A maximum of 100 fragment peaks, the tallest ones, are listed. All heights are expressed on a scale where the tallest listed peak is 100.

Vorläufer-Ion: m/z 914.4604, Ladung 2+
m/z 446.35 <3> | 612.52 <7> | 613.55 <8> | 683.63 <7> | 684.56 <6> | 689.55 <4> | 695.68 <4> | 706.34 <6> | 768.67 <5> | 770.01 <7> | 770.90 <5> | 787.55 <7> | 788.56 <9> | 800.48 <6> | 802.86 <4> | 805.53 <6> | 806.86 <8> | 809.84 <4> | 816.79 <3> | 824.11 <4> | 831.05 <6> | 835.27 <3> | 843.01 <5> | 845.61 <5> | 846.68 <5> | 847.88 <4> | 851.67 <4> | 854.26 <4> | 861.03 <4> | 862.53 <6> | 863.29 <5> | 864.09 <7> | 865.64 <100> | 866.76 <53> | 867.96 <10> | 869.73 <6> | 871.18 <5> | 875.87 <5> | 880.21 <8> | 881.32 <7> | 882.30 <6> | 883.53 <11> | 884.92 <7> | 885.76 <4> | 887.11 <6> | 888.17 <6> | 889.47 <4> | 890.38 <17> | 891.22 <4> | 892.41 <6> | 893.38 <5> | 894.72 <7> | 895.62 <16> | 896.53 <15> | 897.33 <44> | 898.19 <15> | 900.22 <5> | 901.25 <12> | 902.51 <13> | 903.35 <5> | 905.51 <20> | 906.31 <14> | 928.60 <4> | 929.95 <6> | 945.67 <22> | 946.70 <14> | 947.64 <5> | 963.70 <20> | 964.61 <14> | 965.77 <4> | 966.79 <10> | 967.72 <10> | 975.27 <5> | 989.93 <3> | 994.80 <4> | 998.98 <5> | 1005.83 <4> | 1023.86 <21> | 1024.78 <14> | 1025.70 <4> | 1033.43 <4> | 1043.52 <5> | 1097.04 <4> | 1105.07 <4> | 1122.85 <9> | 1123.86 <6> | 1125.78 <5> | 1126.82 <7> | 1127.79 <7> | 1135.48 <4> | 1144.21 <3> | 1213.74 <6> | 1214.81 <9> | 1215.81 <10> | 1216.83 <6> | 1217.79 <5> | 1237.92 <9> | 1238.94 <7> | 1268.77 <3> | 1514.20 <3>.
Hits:
1) QSVEFDVGTPPPQTPTK, probability 0.99
Elemental formula: C81H126N20O28 | Calculated monoisotopic mass: 1826.9050 Da | Intensity explained: 40% | Bond coverage: 7 of 16 | Protein: Uncharacterized protein (SELMODRAFT_410905, D8RG88) | Organism: Selaginella moellendorffii | Precursor neutral mass: 1826.906 Da | Order not shown by the fragments: Q1-F5, P11-Q13, T14-K17
Peak identities: 446.35 = y4+ | 689.55 = b6-NH3+ | 768.67 = y7+ | 787.55 = b7-H2O+ | 788.56 = b7-NH3+ | 805.53 = b7+ | 845.61 = b8-NH3+ | 862.53 = b8+ | 865.64 = y8+ | 866.76 = y8+ M+1 | 905.51 = prec-H2O++ | 945.67 = b9-H2O+ | 963.70 = b9+ | 964.61 = b9+ M+1 | 966.79 = y9+ | 1005.83 = y10-H2O+ | 1023.86 = y10+ | 1024.78 = y10+ M+1 | 1122.85 = y11+ | 1123.86 = y11+ M+1 | 1237.92 = y12+ | 1238.94 = y12+ M+1

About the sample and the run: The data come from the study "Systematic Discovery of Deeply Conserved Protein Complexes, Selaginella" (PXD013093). The sample comes from Selaginella moellendorffii. Proteins were cut into peptides with trypsin. Source instrument: Orbitrap Fusion Lumos. MS2 resolution: low (0.5 m/z tolerance).